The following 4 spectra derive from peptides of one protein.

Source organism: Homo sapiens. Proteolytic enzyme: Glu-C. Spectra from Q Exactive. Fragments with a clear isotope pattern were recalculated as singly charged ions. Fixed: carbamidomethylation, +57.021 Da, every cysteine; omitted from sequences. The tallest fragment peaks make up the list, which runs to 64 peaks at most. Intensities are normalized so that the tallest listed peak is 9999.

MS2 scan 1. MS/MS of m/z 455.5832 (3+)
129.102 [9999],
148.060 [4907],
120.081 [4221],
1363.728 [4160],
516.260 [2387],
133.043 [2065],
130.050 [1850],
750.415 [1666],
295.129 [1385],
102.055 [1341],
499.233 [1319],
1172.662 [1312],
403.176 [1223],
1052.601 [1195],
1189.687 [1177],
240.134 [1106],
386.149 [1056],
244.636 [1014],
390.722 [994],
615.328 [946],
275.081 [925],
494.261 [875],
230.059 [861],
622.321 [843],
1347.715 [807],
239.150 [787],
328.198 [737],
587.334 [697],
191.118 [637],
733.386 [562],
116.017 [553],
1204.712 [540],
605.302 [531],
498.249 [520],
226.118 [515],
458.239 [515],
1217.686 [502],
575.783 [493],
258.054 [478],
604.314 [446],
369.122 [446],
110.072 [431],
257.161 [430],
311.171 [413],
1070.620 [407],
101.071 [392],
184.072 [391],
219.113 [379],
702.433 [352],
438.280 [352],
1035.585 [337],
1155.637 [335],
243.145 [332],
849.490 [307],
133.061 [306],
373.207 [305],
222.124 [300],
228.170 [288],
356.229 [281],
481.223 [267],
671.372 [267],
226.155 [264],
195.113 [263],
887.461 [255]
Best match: CNKIVKQKAFE
Posterior probability: 0.99
Assigned peaks:
m/z 101.071: imm Q
m/z 102.055: imm E
m/z 120.081: imm F
m/z 130.050: y1-H2O
m/z 133.043: a1
m/z 148.060: y1
m/z 191.118: internal AF-CO
m/z 219.113: internal AF
m/z 228.170: internal VK
m/z 243.145: internal NK
m/z 257.161: internal KQ
m/z 258.054: b2-NH3
m/z 275.081: b2
m/z 295.129: y2
m/z 328.198: internal QKA
m/z 356.229: internal NKI
m/z 386.149: b3-NH3
m/z 403.176: b3
m/z 494.261: y4
m/z 498.249: b4-H2O
m/z 499.233: b4-NH3
m/z 516.260: b4
m/z 587.334: a5
m/z 604.314: y5-H2O
m/z 615.328: b5
m/z 622.321: y5
m/z 733.386: y6-NH3
m/z 750.415: y6
m/z 849.490: y7
m/z 1052.601: b9-H2O
m/z 1070.620: b9
m/z 1189.687: a10
m/z 1204.712: y10
m/z 1217.686: b10

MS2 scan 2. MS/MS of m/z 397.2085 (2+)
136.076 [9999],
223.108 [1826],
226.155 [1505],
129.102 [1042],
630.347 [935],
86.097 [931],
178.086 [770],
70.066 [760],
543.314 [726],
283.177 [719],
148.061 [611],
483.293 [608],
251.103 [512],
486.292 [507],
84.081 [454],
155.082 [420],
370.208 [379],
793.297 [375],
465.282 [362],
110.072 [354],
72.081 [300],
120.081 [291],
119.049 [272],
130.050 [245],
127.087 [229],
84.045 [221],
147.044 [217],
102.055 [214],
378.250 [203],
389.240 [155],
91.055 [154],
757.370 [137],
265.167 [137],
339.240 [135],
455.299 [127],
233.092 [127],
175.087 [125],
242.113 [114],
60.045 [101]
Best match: YSGPKLE
Posterior probability: 0.99
Assigned peaks:
m/z 60.045: imm S
m/z 70.066: imm P
m/z 84.045: imm E-H2O
m/z 84.081: imm K-NH3
m/z 86.097: imm L/I
m/z 102.055: imm E
m/z 127.087: internal GP-CO
m/z 130.050: y1-H2O
m/z 136.076: imm Y
m/z 148.061: y1
m/z 155.082: internal GP
m/z 223.108: a2
m/z 226.155: internal PK
m/z 233.092: b2-H2O
m/z 242.113: internal SGP
m/z 251.103: b2
m/z 283.177: internal GPK
m/z 339.240: internal PKL
m/z 370.208: internal SGPK
m/z 389.240: y3
m/z 486.292: y4
m/z 543.314: y5
m/z 630.347: y6

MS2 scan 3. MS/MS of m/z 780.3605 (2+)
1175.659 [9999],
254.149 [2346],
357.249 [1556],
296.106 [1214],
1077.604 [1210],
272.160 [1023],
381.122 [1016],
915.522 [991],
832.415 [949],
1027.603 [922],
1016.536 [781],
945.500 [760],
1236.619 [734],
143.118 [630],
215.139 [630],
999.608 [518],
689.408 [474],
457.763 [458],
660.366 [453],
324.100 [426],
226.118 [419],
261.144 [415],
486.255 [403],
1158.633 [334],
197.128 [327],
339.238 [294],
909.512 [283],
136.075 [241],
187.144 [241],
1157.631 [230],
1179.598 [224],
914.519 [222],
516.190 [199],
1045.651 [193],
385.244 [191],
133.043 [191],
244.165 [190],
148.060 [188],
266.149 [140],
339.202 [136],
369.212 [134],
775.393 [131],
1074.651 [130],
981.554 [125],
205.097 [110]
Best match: CYGYALGDATRAIE
Posterior probability: 0.99
Assigned peaks:
m/z 133.043: a1
m/z 136.075: imm Y
m/z 148.060: y1
m/z 261.144: y2
m/z 296.106: a2
m/z 324.100: b2
m/z 381.122: b3
m/z 660.366: y6
m/z 775.393: y7
m/z 832.415: y8
m/z 945.500: y9
m/z 1016.536: y10
m/z 1179.598: y11
m/z 1236.619: y12

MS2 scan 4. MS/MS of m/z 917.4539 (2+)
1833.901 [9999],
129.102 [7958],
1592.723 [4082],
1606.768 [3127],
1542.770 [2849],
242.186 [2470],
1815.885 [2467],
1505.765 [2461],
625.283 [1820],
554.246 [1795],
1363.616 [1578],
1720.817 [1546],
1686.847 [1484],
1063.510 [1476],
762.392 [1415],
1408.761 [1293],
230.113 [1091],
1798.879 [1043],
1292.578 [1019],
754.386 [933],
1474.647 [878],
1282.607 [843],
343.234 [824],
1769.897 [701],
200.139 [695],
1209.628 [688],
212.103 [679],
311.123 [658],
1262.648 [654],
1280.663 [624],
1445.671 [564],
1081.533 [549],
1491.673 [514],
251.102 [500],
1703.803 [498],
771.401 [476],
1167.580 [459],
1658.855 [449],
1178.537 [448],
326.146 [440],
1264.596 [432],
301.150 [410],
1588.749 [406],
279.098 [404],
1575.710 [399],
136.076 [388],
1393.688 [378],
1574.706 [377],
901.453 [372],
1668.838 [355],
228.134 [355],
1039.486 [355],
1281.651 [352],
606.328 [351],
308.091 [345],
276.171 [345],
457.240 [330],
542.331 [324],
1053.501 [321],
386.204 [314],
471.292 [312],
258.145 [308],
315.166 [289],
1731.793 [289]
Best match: LKTQANDYFKAKDYE
Posterior probability: 0.99
Assigned peaks:
m/z 136.076: imm Y
m/z 200.139: internal KA
m/z 212.103: internal TQ-H2O
m/z 230.113: internal TQ
m/z 242.186: b2
m/z 251.102: internal DY-CO
m/z 276.171: internal FK
m/z 279.098: internal DY
m/z 301.150: internal TQA
m/z 311.123: y2
m/z 315.166: internal AKD
m/z 343.234: b3
m/z 386.204: b7++
m/z 471.292: b4
m/z 542.331: b5
m/z 554.246: y4
m/z 625.283: y5
m/z 762.392: b13++
m/z 771.401: b7
m/z 1063.510: y8
m/z 1081.533: b9
m/z 1178.537: y9
m/z 1209.628: b10
m/z 1262.648: b11-H2O
m/z 1280.663: b11
m/z 1292.578: y10
m/z 1363.616: y11
m/z 1408.761: b12
m/z 1474.647: y12-NH3
m/z 1491.673: y12
m/z 1505.765: b13-H2O
m/z 1574.706: y13-H2O
m/z 1575.710: y13-NH3
m/z 1592.723: y13
m/z 1658.855: a14
m/z 1668.838: b14-H2O
m/z 1686.847: b14
m/z 1703.803: y14-NH3
m/z 1720.817: y14
m/z 1833.901: precursor

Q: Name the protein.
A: Serine/threonine-protein phosphatase 5 (PPP5C, P53041).

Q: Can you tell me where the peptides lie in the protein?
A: LKTQANDYFKAKDYE (31-45), CYGYALGDATRAIE (77-90), CNKIVKQKAFE (139-149), YSGPKLE (176-182).

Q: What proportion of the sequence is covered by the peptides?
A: 47 of 499 residues (9%).